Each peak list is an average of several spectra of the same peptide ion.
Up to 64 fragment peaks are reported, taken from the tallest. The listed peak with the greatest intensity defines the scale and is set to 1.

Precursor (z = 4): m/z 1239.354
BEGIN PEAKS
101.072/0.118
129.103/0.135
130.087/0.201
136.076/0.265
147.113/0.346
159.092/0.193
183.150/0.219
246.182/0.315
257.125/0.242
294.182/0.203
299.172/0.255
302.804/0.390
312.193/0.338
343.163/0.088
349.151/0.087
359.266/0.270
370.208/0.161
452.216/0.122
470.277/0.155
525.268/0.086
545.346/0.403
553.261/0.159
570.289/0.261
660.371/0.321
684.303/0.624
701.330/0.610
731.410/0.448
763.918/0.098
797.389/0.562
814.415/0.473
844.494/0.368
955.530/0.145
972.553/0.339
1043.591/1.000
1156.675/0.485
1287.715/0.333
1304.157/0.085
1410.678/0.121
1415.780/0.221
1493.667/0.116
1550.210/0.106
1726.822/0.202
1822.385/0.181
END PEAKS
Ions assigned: y1 +K at 147.113; y2 +V at 246.182; y3 +L at 359.266; y4 +W at 545.346; y5 +D at 660.371; y6 +A at 731.410; y7 +L at 844.494; y8 +Q at 972.553; y9 +A at 1043.591; y10 +I at 1156.675; y11 +M at 1287.715; y12 +Q at 1415.780; y24 2+ at 1410.678; y31 2+ at 1822.385; b3 +LNA at 299.172; b4 +A at 370.208; b6 +AE at 570.289; b7 +M at 701.330; b8 +I at 814.415; y1-H2O at 129.103; y1-NH3 at 130.087; y8-NH3 at 955.530; b6-NH3 at 553.261; b7-NH3 at 684.303; b8-NH3 at 797.389; internal-QQ at 257.125; internal-PIT-H2O at 294.182; internal-PIT at 312.193; internal-AAAE at 343.163; internal-GYQ at 349.151; imm. Q at 101.072; imm. Y at 136.076; imm. W at 159.092
Likeliest peptide: LNAAAEMIPITWPEFAELHPFC[Carbamidomethyl]PPEQ[Deamidated]AEGYQQMIAQLADWLVK (0.45); or LNAAAEMIPITWPEFAELHPFC[Carbamidomethyl]PPEQAEGYQ[Deamidated]QMIAQLADWLVK (0.35); or another sequence or form (0.20)
Too few site-determining ions to place the modification firmly.
Source protein: Glycine dehydrogenase (decarboxylating) (gcvP, P33195)

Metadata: The biological source of the sample is Escherichia coli. Ions fragmented via HCD.